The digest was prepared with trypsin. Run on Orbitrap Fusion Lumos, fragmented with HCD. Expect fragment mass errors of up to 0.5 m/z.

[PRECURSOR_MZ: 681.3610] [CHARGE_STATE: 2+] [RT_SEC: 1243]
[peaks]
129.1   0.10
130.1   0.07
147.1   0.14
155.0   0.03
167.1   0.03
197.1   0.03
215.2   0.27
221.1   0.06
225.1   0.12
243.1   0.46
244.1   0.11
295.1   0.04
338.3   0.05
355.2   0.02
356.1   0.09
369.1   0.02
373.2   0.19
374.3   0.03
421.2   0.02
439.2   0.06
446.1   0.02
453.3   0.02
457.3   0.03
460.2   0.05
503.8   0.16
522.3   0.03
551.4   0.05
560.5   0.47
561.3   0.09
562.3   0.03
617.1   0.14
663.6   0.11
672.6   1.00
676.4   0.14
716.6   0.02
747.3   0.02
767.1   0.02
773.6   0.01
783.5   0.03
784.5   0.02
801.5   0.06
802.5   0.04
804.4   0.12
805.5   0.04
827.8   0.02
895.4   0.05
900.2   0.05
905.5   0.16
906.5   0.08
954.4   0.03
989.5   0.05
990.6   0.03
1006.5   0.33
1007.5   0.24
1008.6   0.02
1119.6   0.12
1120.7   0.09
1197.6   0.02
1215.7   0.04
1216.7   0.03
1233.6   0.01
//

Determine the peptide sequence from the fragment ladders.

Neutral mass 1360.707 Da (precursor m/z 681.3610, 2+).

From a start of water plus a proton (19.018), the y ions read from the C-terminal end:
y1 147.1: +128.1 = K/Q
y3 373.2: +226.1 = tentatively E + P, or L/I + L/I, order unknown
y4 460.2: +87.0 = S
y5 561.3: +101.1 = T
y6 676.4: +115.1 = D
y7 804.4: +128.0 = K/Q
y8 905.5: +101.1 = T
y9 1006.5: +101.0 = T
y10 1119.6: +113.1 = L/I
The whole peptide (MH+) lies 242.1 above the last y ion, matching tentatively E + L/I, or K/Q + N, order unknown

In the b series, reading runs from the N-terminus and begins at a proton (1.007):
b2 243.1: +242.1 = tentatively E + L/I, or K/Q + N, order unknown
b4 457.3: +214.2 = tentatively D + V, or L/I + T, order unknown
b 801.5: +344.2 = a gap, left open

What the steps support is [gap 242.1]LTT(K/Q)DTS[gap 226.1](K/Q); they leave the rest open. Read L as L or I.

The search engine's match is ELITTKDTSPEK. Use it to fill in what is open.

EL accounts for the 242.1 gap (calc. 242.127).
PE accounts for the 226.1 gap (calc. 226.095).
Calculated mass 1360.709 Da; observed 1360.707 Da.

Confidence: high
Peak annotations: 129.1 = y1-H2O | 147.1 = y1 | 215.2 = a2 | 225.1 = b2-H2O | 243.1 = b2 | 338.3 = b3-H2O | 355.2 = y3-H2O | 356.1 = b3 or y3-NH3 | 373.2 = y3 | 374.3 = y3 iso1 | 439.2 = b4-H2O | 453.3 = y8²⁺ | 457.3 = b4 | 460.2 = y4 | 503.8 = y9²⁺ | 551.4 = y10-H2O²⁺ | 560.5 = y10²⁺ | 561.3 = y5 | 562.3 = y5 iso1 | 617.1 = y11²⁺ | 672.6 = precursor-H2O²⁺ | 676.4 = y6 | 783.5 = b7-H2O | 801.5 = b7 | 804.4 = y7 | 805.5 = y7 iso1 | 905.5 = y8 | 906.5 = y8 iso1 | 1006.5 = y9 | 1007.5 = y9 iso1 | 1119.6 = y10 | 1120.7 = y10 iso1 | 1197.6 = b11-H2O